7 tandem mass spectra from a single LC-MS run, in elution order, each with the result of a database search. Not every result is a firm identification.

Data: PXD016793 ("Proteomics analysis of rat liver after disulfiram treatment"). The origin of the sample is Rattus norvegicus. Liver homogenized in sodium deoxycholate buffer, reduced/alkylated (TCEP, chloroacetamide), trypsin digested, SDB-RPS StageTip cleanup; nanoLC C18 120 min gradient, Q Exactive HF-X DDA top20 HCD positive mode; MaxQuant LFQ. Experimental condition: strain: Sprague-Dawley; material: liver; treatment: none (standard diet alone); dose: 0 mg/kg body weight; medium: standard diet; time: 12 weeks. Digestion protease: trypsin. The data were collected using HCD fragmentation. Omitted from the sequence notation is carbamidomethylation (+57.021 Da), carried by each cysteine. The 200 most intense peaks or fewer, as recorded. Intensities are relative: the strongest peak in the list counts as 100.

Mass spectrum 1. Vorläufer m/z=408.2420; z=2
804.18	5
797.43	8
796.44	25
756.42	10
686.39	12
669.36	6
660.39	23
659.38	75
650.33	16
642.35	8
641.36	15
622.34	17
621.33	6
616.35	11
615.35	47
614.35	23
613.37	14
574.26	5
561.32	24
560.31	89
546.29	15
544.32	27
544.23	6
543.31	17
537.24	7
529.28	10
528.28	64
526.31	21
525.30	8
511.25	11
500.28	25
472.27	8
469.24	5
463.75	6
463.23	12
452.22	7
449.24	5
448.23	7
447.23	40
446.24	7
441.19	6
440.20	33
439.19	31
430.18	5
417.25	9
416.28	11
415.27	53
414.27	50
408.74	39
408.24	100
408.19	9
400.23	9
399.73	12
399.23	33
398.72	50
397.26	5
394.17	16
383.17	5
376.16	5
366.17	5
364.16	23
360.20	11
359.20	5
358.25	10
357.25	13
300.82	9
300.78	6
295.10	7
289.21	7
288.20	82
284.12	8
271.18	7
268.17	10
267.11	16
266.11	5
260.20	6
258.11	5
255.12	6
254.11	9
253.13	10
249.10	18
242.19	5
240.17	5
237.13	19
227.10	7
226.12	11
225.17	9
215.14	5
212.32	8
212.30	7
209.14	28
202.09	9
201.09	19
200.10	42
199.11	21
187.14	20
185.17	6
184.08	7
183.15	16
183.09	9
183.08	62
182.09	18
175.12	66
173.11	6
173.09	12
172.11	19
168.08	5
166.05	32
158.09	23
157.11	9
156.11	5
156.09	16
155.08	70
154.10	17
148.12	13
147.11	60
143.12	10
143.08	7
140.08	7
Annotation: 143.08: b2, 157.11: y1-H2O, 158.09: y1-NH3, 175.12: y1, 253.13: b3-H2O, 254.11: b3-NH3, 271.18: y2-NH3, 288.20: y2, 289.21: y2 iso1, 408.24: parent++, 408.74: parent++ iso1, 417.25: y3, 500.28: a5, 511.25: b5-NH3, 528.28: b5, 529.28: b5 iso1, 613.37: a6, 641.36: b6
Rank 1: AAQKEIR (prob. 0.35) / anything else (prob. 0.65)
Probable second peptide in the scan: QAAEGPLK (2+, m/z 407.23): 147.11: y1, 200.10: b2, 260.20: y2, 357.25: y3, 414.27: y4, 543.31: y5, 614.35: y6

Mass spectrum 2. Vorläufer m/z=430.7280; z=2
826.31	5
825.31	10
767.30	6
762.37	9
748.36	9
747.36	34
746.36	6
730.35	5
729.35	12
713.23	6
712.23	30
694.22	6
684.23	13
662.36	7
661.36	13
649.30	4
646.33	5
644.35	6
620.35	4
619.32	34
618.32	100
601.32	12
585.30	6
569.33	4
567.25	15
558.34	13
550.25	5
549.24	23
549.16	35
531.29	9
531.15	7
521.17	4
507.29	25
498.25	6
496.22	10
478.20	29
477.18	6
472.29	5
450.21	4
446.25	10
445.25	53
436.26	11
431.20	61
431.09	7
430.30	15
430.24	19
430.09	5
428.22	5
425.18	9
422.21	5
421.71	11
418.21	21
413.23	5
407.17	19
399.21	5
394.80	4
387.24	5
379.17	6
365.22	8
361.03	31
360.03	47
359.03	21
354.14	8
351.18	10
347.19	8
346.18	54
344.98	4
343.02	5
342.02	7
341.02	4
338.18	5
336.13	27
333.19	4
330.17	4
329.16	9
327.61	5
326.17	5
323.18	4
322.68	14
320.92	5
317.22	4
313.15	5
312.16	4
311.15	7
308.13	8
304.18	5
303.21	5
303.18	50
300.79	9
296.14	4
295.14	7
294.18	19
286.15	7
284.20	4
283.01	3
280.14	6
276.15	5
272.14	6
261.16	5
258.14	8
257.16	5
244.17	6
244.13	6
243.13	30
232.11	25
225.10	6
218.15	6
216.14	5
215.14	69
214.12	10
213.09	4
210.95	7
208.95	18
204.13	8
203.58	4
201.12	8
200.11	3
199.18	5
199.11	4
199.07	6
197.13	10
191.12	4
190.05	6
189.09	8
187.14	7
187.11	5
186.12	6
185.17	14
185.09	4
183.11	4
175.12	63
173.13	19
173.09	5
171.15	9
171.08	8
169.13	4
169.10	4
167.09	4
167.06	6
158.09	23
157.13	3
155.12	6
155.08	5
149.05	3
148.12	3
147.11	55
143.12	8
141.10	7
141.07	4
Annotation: 158.09: y1-NH3, 175.12: y1, 215.14: a2, 216.14: a2 iso1, 243.13: b2, 244.13: b2 iso1, 286.15: y3-NH3, 303.18: y3, 304.18: y3 iso1, 312.16: b3-H2O, 330.17: b3, 418.21: y4, 531.29: y5, 618.32: y6, 619.32: y6 iso1, 729.35: y7-H2O, 730.35: y7-H2O iso1, 747.36: y7, 748.36: y7 iso1
Rank 1: LESIDGAR (prob. 0.95)
Mods: none
Calculated monoisotopic mass: 859.4399 Da
Intensity explained: 27%
Source protein: Glutamine amidotransferase-like class 1 domain-containing protein 1 (Gatd1, M0R4Z8)

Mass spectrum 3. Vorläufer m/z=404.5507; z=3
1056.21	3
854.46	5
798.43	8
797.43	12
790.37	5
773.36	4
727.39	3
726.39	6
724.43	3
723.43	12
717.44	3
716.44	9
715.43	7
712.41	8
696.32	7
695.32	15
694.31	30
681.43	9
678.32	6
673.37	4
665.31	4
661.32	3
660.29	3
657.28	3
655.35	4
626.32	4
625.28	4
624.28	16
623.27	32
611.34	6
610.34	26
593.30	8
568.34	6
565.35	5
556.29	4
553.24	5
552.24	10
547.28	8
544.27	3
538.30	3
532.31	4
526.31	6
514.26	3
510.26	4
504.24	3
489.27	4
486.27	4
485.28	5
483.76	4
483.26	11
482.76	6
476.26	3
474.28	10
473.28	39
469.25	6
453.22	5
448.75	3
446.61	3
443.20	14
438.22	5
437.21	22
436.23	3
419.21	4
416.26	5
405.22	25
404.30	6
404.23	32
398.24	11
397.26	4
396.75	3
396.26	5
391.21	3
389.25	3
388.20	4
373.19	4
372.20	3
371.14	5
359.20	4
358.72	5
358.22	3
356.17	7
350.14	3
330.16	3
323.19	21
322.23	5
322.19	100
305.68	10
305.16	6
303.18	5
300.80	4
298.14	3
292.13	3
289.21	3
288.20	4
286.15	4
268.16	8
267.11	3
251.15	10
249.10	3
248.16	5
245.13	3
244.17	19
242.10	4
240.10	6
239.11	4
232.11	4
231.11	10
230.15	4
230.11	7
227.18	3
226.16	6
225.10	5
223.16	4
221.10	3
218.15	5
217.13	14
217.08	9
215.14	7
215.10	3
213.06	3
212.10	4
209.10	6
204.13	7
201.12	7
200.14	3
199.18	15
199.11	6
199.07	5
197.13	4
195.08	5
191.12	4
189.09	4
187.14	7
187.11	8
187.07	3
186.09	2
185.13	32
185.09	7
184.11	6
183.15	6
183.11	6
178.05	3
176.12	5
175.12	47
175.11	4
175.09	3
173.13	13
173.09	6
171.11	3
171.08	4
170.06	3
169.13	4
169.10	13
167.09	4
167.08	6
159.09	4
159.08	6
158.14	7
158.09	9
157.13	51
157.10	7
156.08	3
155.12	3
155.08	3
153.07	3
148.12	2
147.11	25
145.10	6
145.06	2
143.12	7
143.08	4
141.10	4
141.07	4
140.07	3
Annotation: 158.09: y1-NH3, 175.12: y1, 176.12: y1 iso1, 212.10: b2-H2O, 230.11: b2, 286.15: y2-NH3, 303.18: y2, 305.68: y5++, 416.26: y3, 473.28: y4, 474.28: y4 iso1, 483.26: y8-NH3++, 483.76: y8-NH3++ iso1, 510.26: b9-H2O++, 547.28: y9-NH3++, 610.34: y5, 611.34: y5 iso1, 723.43: y6, 724.43: y6 iso1, 854.46: y7
Rank 1: TQQMLHGLQR (prob. 0.98)
Mods: none
Calculated monoisotopic mass: 1210.6241 Da
Intensity explained: 16%
Source protein: RAD21 homolog (S. pombe) (Rad21, A0A8I6ANZ0)

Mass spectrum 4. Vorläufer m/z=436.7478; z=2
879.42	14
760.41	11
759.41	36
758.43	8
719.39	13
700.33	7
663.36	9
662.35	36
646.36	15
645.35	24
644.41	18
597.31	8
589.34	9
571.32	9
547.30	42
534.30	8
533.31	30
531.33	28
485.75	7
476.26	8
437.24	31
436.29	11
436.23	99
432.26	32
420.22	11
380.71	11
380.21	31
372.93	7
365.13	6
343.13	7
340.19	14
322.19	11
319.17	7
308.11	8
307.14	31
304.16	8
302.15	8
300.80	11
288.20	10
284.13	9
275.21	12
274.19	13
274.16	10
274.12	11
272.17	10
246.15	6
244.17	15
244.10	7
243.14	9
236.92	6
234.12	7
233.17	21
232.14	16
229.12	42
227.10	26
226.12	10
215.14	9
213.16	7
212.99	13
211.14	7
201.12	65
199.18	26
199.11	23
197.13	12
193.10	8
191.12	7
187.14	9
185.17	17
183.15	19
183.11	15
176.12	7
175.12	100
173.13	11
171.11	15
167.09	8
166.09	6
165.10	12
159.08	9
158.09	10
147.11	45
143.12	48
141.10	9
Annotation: 147.11: y1, 183.15: a2, 211.14: b2, 307.14: y2, 340.19: b3, 380.21: y6++, 380.71: y6++ iso1, 420.22: y3, 533.31: y4, 662.35: y5, 663.36: y5 iso1, 759.41: y6
Rank 1: LPELLCK (prob. 0.90)
Mods: only the fixed ones
Calculated monoisotopic mass: 871.4837 Da
Intensity explained: 20%

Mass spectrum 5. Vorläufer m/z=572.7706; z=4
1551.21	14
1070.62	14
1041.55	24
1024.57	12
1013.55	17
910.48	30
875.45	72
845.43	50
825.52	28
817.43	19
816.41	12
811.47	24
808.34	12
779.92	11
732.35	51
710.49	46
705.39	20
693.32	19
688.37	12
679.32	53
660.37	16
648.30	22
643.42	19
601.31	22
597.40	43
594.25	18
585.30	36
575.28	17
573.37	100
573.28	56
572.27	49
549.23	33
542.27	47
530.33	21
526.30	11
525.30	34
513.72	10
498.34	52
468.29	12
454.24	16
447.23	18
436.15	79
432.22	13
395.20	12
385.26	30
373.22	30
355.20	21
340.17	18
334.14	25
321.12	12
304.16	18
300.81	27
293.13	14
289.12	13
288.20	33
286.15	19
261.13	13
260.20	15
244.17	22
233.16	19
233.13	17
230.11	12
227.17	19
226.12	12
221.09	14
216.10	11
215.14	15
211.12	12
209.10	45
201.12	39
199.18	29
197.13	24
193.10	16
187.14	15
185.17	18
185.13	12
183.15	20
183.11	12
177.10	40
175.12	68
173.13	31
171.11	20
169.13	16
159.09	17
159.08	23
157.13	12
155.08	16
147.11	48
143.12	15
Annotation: none made
Rank 1: no confident match

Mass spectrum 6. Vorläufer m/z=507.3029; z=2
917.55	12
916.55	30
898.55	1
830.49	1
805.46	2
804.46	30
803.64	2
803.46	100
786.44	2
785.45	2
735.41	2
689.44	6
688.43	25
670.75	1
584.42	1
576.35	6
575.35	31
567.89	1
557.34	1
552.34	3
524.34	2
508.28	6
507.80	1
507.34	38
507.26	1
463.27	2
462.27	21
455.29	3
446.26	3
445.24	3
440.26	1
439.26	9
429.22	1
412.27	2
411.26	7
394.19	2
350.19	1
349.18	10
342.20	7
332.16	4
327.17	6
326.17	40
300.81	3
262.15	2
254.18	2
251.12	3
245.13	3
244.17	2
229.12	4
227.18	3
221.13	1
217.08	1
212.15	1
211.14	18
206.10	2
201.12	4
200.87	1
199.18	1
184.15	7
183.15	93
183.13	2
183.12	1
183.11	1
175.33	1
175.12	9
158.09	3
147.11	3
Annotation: 158.09: y1-NH3, 175.12: y1, 326.17: b3, 327.17: b3 iso1, 411.26: a4, 412.27: a4 iso1, 439.26: b4, 440.26: b4 iso1, 445.24: y4-NH3, 462.27: y4, 463.27: y4 iso1, 524.34: a5, 552.34: b5, 557.34: y5-H2O, 575.35: y5, 576.35: y5 iso1, 688.43: y6, 689.44: y6 iso1
Rank 1: VPEIISSIR (prob. 0.65) / anything else (prob. 0.35)

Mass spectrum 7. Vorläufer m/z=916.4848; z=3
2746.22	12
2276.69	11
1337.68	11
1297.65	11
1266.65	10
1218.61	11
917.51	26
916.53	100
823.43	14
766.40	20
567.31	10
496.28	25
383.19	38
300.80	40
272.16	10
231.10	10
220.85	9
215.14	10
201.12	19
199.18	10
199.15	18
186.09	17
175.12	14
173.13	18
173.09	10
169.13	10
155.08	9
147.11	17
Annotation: none made
Rank 1: unassigned